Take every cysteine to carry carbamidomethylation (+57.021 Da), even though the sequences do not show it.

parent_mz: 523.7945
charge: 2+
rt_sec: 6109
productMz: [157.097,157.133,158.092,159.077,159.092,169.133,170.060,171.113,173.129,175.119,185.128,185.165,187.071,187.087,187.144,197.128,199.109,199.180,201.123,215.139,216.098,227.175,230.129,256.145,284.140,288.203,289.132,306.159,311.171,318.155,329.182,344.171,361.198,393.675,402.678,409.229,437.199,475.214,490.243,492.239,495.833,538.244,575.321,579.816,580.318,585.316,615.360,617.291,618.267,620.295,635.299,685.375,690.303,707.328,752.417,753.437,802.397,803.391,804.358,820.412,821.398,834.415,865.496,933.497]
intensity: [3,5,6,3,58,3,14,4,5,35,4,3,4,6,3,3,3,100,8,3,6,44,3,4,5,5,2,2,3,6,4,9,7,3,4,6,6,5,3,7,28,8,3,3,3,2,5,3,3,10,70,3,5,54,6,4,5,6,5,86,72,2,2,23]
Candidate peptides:
1. ILLSQMWR [confident]
Modifications: none
Theoretical neutral mass: 1045.5743 Da
Share of listed intensity explained: 59%
Cleavages seen: 7 of 7
From protein: Acetolactate synthase, catabolic, putative (SPO2885, Q5LPG3)
Residues: 388-395
Stretches of unproven order: none
Assigned peaks:
  175.119 y1
  361.198 y2
  492.239 y3
  620.295 y4
  707.328 y5
  820.412 y6
  933.497 y7
  227.175 b2
  158.092 y1-NH3
  344.171 y2-NH3
  475.214 y3-NH3
  690.303 y5-NH3
  802.397 y6-H2O
  803.391 y6-NH3
  199.180 a2
  173.129 internal LS-CO
  201.123 internal LS
  216.098 internal SQ
  311.171 internal LSQ-H2O
  329.182 internal LSQ
  159.092 immonium W

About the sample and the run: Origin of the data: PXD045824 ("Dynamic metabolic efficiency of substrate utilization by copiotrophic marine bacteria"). Organisms in this study: Alteromonas macleodii and Ruegeria pomeroyi DSS-3. Conditions of this sample: strain: DSS-3; material: cells; medium: glucose + acetate. Proteolysis: trypsin. Source instrument: Orbitrap Fusion.